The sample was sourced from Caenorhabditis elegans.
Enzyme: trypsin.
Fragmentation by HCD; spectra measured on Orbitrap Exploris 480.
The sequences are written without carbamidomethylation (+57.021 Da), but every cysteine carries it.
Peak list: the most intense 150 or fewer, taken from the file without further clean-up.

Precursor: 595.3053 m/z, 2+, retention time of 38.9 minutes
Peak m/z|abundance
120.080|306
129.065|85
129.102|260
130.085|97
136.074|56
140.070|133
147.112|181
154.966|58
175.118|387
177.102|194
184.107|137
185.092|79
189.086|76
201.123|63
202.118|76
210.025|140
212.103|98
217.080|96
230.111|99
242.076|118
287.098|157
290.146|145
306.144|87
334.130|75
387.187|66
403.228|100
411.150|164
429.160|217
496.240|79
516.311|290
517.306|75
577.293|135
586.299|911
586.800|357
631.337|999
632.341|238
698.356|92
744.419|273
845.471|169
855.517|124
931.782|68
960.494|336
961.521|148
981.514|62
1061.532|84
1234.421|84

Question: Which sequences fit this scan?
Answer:
  QTDTIDLLDR | 0.99

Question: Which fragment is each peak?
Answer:
175.118 y1
290.146 y2
403.228 y3
516.311 y4
631.337 y5
744.419 y6
845.471 y7
960.494 y8
1061.532 y9
230.111 b2
212.103 b2-H2O
429.160 b4-NH3
202.118 a2
586.299 precursor-H2O^2
189.086 internal TD-CO
217.080 internal TD
586.800 precursor-H2O^2 M+1
632.341 y5 M+1